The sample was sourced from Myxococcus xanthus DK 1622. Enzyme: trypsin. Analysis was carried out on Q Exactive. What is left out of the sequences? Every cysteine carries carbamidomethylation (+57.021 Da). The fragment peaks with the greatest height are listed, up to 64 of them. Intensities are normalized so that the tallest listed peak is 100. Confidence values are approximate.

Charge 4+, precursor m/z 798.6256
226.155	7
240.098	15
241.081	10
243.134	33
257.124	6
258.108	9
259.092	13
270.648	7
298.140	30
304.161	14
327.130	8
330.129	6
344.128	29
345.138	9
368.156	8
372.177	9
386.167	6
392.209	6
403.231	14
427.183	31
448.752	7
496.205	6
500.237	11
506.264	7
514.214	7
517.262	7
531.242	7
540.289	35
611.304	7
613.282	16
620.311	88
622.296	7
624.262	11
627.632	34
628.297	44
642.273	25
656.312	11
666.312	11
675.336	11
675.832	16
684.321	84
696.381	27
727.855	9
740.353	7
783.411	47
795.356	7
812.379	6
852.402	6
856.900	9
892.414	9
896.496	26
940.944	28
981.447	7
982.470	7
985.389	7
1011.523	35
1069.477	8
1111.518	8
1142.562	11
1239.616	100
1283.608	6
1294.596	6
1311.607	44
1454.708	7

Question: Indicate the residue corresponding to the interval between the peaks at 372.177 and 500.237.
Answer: A residue mass of 128.059, that of glutamine (Q), matches the observed gap of 128.060.

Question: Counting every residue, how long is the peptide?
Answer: Peptide length = 28 residues.

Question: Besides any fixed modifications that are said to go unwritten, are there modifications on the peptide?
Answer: No modification to report.

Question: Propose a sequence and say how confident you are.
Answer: LEEQQPKEEEAPAEESQPMDLSGVHVER (prob. 99%)

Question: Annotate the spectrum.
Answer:
1239.616,y11
620.311,y11++
684.321,internal PKEEEA
783.411,y7
628.297,b5
1311.607,b11
540.289,y4
1011.523,y9
627.632,y17+++
243.134,b2
427.183,internal EEAP
298.140,internal EAP
344.128,internal PMD
940.944,y17++
696.381,y6
896.496,y8
642.273,internal PAEESQ
613.282,internal PKEEE
675.832,y12-NH3++
240.098,internal EQ-H2O
304.161,y2
403.231,y3
259.092,internal EE
656.312,b11++
675.336,y12-H2O++
1142.562,y10
500.237,b4
241.081,internal EE-H2O
372.177,b3
345.138,internal ESQ
856.900,y15++
258.108,internal EQ
727.855,y13++
892.414,y16++
1111.518,b9
327.130,internal ESQ-H2O
368.156,internal EQQ-H2O
514.214,internal PAEES
226.155,internal PK
611.304,y11-H2O++
448.752,y8++
506.264,y9++
270.648,y4++
1454.708,y13
740.353,b13++
257.124,internal QQ
330.129,internal EEA
386.167,internal EQQ
392.209,y7++
1283.608,a11

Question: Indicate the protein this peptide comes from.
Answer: AsmA family protein (MXAN_0182, Q1DFV8), residues 143 to 170.

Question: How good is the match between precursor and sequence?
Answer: Against the calculated m/z of 798.6254, the error is +0.3 ppm.